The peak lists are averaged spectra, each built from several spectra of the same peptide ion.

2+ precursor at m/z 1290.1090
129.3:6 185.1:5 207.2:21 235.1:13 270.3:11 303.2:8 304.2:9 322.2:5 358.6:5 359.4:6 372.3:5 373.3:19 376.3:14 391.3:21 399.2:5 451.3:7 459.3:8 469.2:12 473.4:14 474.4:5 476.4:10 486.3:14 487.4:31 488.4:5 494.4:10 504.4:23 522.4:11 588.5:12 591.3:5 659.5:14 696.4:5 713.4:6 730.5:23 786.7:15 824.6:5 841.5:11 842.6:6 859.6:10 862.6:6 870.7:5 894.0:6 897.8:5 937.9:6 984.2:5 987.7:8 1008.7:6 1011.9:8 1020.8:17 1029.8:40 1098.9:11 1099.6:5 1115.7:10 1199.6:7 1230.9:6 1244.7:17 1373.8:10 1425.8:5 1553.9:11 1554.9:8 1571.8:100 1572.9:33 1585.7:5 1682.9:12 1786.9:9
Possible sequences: {"SFSSLPSSSQPTEEQQEAADNLVK": 0.99}
Formula: C108H171N29O44; Monoisotopic mass: 2578.2035 Da; Explained intensity: 66%; Residues whose order the peaks leave open: S1-F2, S4-L5, P6-S8, S9-Q10, P11-T12, L22-K24
Fragment annotation: y1-H2O 129.3, a2 207.2, b2 235.1, b3-H2O 304.2, b3 322.2, y3 359.4, b4-H2O 391.3, y4 473.4, y4 isotope 474.4, a5 494.4, b5-H2O 504.4, b5 522.4, y5 588.5, a6 591.3, y6 659.5, y7-NH3 713.4, y7 730.5, y14++ 786.7, y8-H2O or y15-H2O++ 841.5, y8 859.6, b9-H2O 862.6, y16++ 894.0, y9 987.7, b10 1008.7, y19++ 1029.8, y10 1115.7, y11 1244.7, y12 1373.8, y14-H2O 1553.9, y14-H2O isotope 1554.9, y14 1571.8, y14 isotope 1572.9, y15-NH3 1682.9, y16 1786.9

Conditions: Taxon: Zea mays. Fragmentation | HCD. MS2 resolution: low (0.5 m/z tolerance).